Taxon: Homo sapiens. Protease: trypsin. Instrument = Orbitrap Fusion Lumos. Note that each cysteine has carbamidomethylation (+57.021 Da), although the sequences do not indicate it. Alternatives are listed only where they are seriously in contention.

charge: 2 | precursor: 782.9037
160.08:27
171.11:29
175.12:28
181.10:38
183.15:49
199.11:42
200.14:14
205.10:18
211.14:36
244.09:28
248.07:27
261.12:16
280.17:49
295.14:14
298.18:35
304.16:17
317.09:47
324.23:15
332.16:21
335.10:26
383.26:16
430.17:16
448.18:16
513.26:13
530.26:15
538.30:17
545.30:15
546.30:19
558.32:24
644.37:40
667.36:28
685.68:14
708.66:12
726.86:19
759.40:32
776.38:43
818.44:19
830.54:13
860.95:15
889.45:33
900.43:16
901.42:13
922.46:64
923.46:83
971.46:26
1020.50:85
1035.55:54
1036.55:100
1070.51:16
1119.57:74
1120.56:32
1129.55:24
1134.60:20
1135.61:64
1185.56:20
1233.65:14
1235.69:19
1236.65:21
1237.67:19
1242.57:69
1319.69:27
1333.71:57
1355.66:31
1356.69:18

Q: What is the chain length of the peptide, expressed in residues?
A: 13 residues long.

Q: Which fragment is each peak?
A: 175.12 = y1, 205.10 = a2, 530.26 = b5, 545.30 = y4, 644.37 = y5, 759.40 = y6, 922.46 = y7, 1020.50 = b9, 1035.55 = y8, 1134.60 = y9

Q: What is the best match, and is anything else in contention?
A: MTPTVLYDVQELR
P(correct): 99%
Probable co-eluting peptide: SCSIVMLTELEER, charge 2, m/z 783.88; its peaks: 248.07 = b2, 304.16 = y2, 335.10 = b3, 448.18 = b4, 776.38 = y6, 889.45 = y7, 1119.57 = y9